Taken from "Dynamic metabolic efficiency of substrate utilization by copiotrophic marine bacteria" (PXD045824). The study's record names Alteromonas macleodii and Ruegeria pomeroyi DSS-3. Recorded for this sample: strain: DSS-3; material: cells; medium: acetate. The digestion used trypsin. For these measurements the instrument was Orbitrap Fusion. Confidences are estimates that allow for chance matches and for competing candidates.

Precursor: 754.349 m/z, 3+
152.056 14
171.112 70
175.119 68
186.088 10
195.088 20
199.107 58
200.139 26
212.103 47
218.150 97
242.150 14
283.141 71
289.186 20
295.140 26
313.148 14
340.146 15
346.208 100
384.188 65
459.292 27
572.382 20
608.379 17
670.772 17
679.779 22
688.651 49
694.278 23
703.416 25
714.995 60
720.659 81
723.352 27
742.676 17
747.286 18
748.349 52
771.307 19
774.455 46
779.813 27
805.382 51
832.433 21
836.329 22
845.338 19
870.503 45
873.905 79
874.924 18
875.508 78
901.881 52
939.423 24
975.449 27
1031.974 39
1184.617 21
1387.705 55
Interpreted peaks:
y(2) 218.150
y(3) 289.186
y(4) 346.208
y(5) 459.292
y(6) 572.382
y(7) 703.416
y(8) 774.455
y(9) 875.508
y(12) 1184.617
y(16)++ 805.382
y(17)++ 873.905
y(18)++ 939.423
y(20)++ 1031.974
b(2) 199.107
b(3) 313.148
b(4) 384.188
b(15)++ 779.813
b(16)++ 845.338
b(17)++ 901.881
y(2)-H2O 200.139
b(3)-H2O 295.140
b(15)-NH3++ 771.307
b(16)-H2O++ 836.329
a(2) 171.112
parent-H2O+++ 748.349
internal NA 186.088
internal GH 195.088
internal PN 212.103
internal LGA 242.150
internal PNA 283.141
internal AMH 340.146
Best candidate: TPNAMHAC(+57.02)GHDGHTAMLLGAAK
Confidence: very strong
PTMs: carbamidomethylation on C8
Molecular formula: C93H149N31O29S3
Bond coverage: 14 of 21
Measured neutral mass: 2260.025 Da
Stretches of unproven order: T1-P2, A7-H10, D11-H13, A21-K22